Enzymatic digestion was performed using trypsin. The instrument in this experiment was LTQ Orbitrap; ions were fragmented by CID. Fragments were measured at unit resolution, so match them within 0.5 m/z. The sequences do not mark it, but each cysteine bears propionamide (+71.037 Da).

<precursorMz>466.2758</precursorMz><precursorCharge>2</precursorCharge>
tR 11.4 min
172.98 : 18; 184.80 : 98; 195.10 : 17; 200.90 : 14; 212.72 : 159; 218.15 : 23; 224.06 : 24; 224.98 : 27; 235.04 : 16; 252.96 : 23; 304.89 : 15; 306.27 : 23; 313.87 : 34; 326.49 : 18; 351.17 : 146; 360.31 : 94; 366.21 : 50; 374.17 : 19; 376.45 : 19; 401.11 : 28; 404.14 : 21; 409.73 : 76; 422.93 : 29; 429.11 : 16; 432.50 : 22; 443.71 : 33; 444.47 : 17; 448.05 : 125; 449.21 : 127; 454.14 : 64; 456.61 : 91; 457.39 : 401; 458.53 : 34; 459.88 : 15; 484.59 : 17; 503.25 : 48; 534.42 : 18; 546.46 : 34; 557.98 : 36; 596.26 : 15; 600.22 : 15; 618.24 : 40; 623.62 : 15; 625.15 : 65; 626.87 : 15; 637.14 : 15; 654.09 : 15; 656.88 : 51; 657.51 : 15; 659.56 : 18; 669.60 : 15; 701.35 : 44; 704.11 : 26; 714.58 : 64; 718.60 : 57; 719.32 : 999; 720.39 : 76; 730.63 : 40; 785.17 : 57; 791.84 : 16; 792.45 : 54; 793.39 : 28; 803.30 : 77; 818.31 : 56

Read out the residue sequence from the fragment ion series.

A precursor at m/z 466.2758 with charge 2+ means a neutral mass of 930.537 Da.

The y series goes from the C-terminus, and its starting value is water plus a proton (19.018):
y? 503.25: +484.23 = a stretch that the mass alone does not identify
y? 618.24: +114.99 = D
y? 719.32: +101.08 = T
y? 818.31: +98.99 = V
Spacing between the final y ion and MH+: 113.23 = L/I

b series read N-terminus first; origin at a proton (1.007):
b2 212.72: +211.71 = a gap, perhaps D + P, or L/I + V
b? 785.17: +572.45 = a stretch that the mass alone does not identify
Spacing between the final b ion and MH+ minus water: 128.36 = K/Q

The complement of y 503.25 lies 355.87 from b 785.17: a stretch that the mass alone does not identify

From these steps alone: LVTD[355.87 Da](K/Q). Leu and Ile weigh the same, so both are written L.

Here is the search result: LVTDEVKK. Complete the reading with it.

Gap 355.87 -> EVK (356.206)
Its calculated mass is 930.539 Da, and the precursor gives 930.537.

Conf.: 99%
Peak labels: 184.80 [a2]; 212.72 [b2]; 351.17 [y6-H2O++]; 360.31 [y6++]; 457.39 [precursor-H2O++]; 503.25 [y4]; 618.24 [y5]; 701.35 [y6-H2O]; 719.32 [y6]; 720.39 [y6 M+1]; 785.17 [b7]; 818.31 [y7]